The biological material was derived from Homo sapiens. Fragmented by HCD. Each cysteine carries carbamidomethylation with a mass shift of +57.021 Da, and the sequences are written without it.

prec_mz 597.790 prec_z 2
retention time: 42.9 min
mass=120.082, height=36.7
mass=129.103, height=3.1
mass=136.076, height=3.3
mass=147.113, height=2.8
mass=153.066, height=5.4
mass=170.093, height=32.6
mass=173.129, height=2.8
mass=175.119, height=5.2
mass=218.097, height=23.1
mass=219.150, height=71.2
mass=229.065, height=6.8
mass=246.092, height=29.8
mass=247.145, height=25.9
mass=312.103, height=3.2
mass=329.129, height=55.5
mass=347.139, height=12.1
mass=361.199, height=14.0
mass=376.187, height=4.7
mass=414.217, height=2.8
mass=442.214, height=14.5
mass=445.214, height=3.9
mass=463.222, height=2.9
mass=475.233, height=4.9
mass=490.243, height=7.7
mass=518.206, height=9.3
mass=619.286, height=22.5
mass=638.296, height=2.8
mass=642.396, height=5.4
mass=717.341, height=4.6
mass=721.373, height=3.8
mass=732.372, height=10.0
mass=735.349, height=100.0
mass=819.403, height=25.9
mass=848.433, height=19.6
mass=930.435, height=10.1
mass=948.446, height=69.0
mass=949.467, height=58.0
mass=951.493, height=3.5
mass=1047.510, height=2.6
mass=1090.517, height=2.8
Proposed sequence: FVESIEEWR (90%)
PTMs: none; Formula: C55H79N13O17; Bonds covered: 8 of 8; Protein match: 1-acylglycerol-3-phosphate O-acyltransferase ABHD5 (ABHD5, Q8WTS1); Residues: 131-139; Protein's organism: Homo sapiens; Observed mass: 1193.565 Da
Identified fragments:
immonium F	120.082
y1	175.119
a2	219.150
b2	247.145
y2	361.199
b3	376.187
b4-H2O	445.214
b4	463.222
y3	490.243
y4	619.286
y5	732.372
y6	819.403
y7-H2O	930.435
y7	948.446
y8	1047.510